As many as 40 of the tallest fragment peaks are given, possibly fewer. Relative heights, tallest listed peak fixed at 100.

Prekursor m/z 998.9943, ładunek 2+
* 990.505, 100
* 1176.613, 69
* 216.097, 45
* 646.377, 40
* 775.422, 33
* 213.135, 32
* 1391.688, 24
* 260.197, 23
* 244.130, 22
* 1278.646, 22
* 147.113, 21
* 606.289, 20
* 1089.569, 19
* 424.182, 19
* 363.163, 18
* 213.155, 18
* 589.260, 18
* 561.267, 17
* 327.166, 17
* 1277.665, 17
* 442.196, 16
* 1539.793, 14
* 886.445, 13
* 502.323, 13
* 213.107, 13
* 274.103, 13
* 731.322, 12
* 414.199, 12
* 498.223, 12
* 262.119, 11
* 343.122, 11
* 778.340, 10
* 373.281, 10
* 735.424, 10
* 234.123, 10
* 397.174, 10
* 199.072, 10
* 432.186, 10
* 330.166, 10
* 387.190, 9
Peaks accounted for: 147.11 = y(1) | 260.20 = y(2) | 373.28 = y(3) | 502.32 = y(4) | 646.38 = y(6) | 775.42 = y(7) | 990.51 = y(9) | 1089.57 = y(10) | 1176.61 = y(11) | 1277.67 = y(12) | 244.13 = b(3) | 606.29 = b(6) | 886.45 = y(8)-NH3 | 327.17 = b(4)-H2O | 442.20 = b(5)-NH3 | 589.26 = b(6)-NH3 | 216.10 = internal TN | 234.12 = internal NF-CO | 262.12 = internal NF | 274.10 = internal EGS | 330.17 = internal SEI | 363.16 = internal TNF | 387.19 = internal GSEI
ID: SGVTNFNTSVSQEGSEIIK, probability 99%
Modifications: none
Elemental formula: C84H137N23O33
Calculated monoisotopic mass: 1995.9749 Da
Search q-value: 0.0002
Precursor neutral mass: 1995.974 Da

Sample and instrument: The biological material was derived from Homo sapiens. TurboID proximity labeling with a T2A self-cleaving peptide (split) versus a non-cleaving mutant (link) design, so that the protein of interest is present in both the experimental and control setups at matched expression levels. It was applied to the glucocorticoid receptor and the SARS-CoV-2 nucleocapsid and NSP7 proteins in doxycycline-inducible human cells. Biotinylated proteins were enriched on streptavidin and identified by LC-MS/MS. Sample details: material: cells; extract: streptavidin pull-down of biotinylated proteins. Protease for the digest: trypsin. Mass spectrometer: Q Exactive HF. The software merged each recognised isotope cluster into one peak at charge 1.